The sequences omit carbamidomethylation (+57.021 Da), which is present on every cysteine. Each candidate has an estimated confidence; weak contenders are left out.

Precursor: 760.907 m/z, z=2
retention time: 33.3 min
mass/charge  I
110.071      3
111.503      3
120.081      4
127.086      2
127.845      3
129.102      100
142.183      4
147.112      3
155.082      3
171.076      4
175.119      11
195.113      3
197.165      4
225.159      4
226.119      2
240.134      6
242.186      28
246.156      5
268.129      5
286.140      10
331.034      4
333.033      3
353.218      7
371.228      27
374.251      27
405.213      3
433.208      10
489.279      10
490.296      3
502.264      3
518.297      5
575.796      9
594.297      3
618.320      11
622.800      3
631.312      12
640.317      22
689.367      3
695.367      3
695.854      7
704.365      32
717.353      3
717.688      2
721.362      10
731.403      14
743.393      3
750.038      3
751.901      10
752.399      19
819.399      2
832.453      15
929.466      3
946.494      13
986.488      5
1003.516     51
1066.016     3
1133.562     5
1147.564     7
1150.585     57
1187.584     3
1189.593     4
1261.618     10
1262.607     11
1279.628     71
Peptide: LKEFGNTLEDKAR [very strong]
Mods: none; Bonds covered: 12 of 12; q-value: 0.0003; Source protein: Apolipoprotein C-I (APOC1, P02654); Location: 37-49; Organism: Homo sapiens; Order not shown by the fragments: none
Marked peaks: F immonium at 120.081 | y1 at 175.119 | b2-NH3 at 225.159 | b2 at 242.186 | y2 at 246.156 | b3-H2O at 353.218 | b3 at 371.228 | y3 at 374.251 | internal-KEF at 405.213 | y4 at 489.279 | y9++ at 502.264 | b4 at 518.297 | y10++ at 575.796 | y5 at 618.320 | y11-H2O++ at 631.312 | y11++ at 640.317 | b6 at 689.367 | y12-H2O++ at 695.367 | y12-NH3++ at 695.854 | y12++ at 704.365 | y6 at 731.403 | p-H2O++ at 751.901 | p-NH3++ at 752.399 | y7 at 832.453 | y8-NH3 at 929.466 | y8 at 946.494 | y9-NH3 at 986.488 | y9 at 1003.516 | y10-NH3 at 1133.562 | b10 at 1147.564 | y10 at 1150.585 | y11-H2O at 1261.618 | y11-NH3 at 1262.607 | y11 at 1279.628

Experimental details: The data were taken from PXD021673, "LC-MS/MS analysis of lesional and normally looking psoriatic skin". The sample analysed here came from Homo sapiens. Label-free proteomics of skin biopsies comparing lesional and normally looking (uninvolved) skin of plaque psoriasis patients with skin of healthy volunteers. Each patient gave a paired lesional and uninvolved biopsy; volunteers gave one biopsy each (5 per group). Differentially expressed proteins were examined for metabolic changes and estrogen-responsive proteins. Digestion: trypsin. Which instrument and fragmentation? Q Exactive and HCD.